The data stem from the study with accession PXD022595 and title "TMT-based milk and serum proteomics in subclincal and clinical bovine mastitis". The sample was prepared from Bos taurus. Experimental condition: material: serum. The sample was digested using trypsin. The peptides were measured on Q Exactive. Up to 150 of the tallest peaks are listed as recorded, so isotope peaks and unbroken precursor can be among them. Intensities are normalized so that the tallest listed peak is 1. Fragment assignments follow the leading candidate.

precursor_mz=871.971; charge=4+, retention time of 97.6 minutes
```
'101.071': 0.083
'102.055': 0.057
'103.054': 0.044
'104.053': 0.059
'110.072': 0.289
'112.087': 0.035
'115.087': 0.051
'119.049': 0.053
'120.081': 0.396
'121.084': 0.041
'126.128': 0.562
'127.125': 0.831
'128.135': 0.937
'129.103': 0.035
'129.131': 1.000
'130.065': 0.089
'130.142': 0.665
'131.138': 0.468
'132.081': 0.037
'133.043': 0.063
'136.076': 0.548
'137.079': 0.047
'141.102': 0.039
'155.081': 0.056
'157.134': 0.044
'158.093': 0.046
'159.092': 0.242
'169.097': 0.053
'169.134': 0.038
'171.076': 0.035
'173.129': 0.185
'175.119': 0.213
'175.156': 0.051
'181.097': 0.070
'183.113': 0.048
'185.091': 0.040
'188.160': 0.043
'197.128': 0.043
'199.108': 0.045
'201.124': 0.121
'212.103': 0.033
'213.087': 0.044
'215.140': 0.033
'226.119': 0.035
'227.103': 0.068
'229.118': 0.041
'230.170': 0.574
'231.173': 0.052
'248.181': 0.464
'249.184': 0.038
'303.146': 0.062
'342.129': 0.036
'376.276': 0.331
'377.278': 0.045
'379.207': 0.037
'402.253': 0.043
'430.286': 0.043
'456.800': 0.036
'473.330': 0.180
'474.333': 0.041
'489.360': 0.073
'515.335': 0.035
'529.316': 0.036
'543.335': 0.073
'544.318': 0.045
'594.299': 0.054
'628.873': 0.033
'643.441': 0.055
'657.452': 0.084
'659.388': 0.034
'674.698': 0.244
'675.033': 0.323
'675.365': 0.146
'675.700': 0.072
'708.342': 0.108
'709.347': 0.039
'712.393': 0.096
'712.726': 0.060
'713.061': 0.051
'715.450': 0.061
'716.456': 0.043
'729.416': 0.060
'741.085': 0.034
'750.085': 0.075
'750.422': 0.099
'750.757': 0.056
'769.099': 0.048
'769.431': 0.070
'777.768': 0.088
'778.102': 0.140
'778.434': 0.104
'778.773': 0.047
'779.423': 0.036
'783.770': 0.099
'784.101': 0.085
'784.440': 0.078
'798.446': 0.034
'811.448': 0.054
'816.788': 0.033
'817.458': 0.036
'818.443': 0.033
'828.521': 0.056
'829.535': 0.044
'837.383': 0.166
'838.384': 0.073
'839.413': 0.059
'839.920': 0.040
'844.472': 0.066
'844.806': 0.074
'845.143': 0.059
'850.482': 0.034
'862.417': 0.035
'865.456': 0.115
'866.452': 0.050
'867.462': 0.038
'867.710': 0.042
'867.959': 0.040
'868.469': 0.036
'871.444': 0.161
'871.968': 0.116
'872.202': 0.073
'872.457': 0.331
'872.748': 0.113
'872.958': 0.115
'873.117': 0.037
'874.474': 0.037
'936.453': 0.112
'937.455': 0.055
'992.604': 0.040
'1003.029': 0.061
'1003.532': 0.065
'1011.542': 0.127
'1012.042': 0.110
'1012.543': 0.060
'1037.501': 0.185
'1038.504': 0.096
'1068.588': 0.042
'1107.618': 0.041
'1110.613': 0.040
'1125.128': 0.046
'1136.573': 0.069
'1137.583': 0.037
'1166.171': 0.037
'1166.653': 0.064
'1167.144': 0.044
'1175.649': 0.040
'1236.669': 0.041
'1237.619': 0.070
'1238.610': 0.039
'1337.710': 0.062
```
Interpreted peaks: Q immonium 101.071; E immonium 102.055; M immonium 104.053; R-NH3 immonium 112.087; F immonium 120.081; F immonium M+1 121.084; reporter 126.128; reporter 127.125; reporter 128.135; reporter 129.131; reporter 130.142; reporter 131.138; Y immonium 136.076; Y immonium M+1 137.079; y1-NH3 158.093; y1 175.119; tag ion 230.170; tag ion M+1 231.173; b2-NH3 303.146; y3 379.207; y5 594.299; b15(3+) 674.698; b15(3+) M+1 675.033; b15(3+) M+2 675.365; b15(3+) M+3 675.700; y6 708.342; y6 M+1 709.347; b16(3+) 712.393; b16(3+) M+1 712.726; b16(3+) M+2 713.061; b17(3+) 750.085; b17(3+) M+1 750.422; b17(3+) M+2 750.757; b18(3+) 783.770; b18(3+) M+1 784.101; b18(3+) M+2 784.440; b19(3+) 816.788; y7 837.383; y7 M+1 838.384; b20(3+) 850.482; b7 865.456; b7 M+1 866.452; b7 M+2 867.462; p-NH3(4+) 867.710; p-NH3(4+) M+1 867.959; b7 M+3 868.469; p(4+) 871.968; y8 936.453; y8 M+1 937.455; b15-NH3(2+) 1003.029; b15-NH3(2+) M+1 1003.532; b15(2+) 1011.542; b15(2+) M+1 1012.042; b15(2+) M+2 1012.543; y9 1037.501; y9 M+1 1038.504; y10 1136.573; y10 M+1 1137.583; y11 1237.619
Potential peptides:
  YRVFALDQK[+229.1629]MRPATDILTVTVENSQGFR (0.90)
Mods: a TMT 6/10/11-plex tag on K9 | Theoretical neutral mass: 3483.8499 Da | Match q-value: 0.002 | Order not shown by the fragments: Y1-D7, Q8-D15, S24-Q25, G26-F27